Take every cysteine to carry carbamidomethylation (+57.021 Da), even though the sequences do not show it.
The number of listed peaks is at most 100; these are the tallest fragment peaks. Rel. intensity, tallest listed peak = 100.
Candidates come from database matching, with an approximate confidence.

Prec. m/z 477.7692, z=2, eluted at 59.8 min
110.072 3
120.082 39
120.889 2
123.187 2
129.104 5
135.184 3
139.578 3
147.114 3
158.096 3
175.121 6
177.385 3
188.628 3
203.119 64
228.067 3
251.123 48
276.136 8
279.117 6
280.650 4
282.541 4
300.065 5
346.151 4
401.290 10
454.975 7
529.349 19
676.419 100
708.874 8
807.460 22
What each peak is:
  175.12 y1
  401.29 y3
  529.35 y4
  676.42 y5
  807.46 y6
  279.12 b2
  158.10 y1-NH3
  251.12 a2
  276.14 internal FQ
  120.08 imm. F
Ranked matches:
1. FMFQLLR (confidence 0.99)
Bond coverage: 5 of 6
Precursor neutral mass: 953.524 Da

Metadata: Sample origin: Homo sapiens. Precursor fragmentation: HCD.